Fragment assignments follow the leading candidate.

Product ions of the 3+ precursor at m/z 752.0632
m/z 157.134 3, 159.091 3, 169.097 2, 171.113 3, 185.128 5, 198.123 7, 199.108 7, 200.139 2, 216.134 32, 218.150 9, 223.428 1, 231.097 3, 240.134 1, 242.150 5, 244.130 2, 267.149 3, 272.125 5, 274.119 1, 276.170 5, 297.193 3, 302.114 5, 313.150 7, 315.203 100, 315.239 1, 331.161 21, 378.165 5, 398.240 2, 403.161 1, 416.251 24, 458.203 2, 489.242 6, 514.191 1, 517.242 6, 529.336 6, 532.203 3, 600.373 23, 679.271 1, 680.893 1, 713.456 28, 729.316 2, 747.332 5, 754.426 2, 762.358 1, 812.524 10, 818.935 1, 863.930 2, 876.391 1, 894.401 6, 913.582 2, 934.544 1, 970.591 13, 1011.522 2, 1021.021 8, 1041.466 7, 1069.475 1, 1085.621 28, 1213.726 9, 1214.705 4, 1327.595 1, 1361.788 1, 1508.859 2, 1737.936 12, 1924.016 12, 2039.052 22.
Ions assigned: 157.13 [internal LA-CO], 159.09 [immonium W], 169.10 [internal PA], 185.13 [internal LA], 198.12 [b2-H2O+], 199.11 [b2-NH3+], 200.14 [y2-H2O+], 216.13 [b2+], 218.15 [y2+], 231.10 [internal TE], 244.13 [internal KD], 274.12 [internal DW-CO], 276.17 [internal FK], 297.19 [y3-H2O+], 302.11 [internal DW], 313.15 [b3-H2O+], 315.20 [y3+], 331.16 [b3+], 378.17 [internal TEF], 398.24 [y4-H2O+], 403.16 [internal DWT], 416.25 [y4+], 489.24 [a4+], 517.24 [b4+], 529.34 [y5+], 532.20 [internal DWTE], 600.37 [y6+], 680.89 [y13++], 713.46 [y7+], 729.32 [b6-H2O+], 747.33 [b6+], 754.43 [y14++], 762.36 [b13-H2O++], 812.52 [y8+], 876.39 [b7-H2O+], 894.40 [b7+], 913.58 [y9+], 970.59 [y10+], 1011.52 [y18-NH3++], 1041.47 [b8+], 1085.62 [y11+], 1213.73 [y12+], 1737.94 [y16+], 1924.02 [y17+], 2039.05 [y18+]
Peptide call: SKDWTEFFKDGTVLALTPAK (prob. 99%)
Modifications: none
Theoretical neutral mass: 2253.1681 Da
Bond coverage: 16 of 19
Species: Nitrososphaera viennensis
Measured neutral mass: 2253.168 Da
Order not shown by the fragments: S1-K2, T5-E6, A19-K20

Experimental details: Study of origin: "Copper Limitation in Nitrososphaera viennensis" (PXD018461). The biological source of the sample is Nitrososphaera viennensis EN76. Protein cleavage by trypsin. The data come from Q Exactive Plus. Charge deconvolution was applied to those fragments whose charge was readable.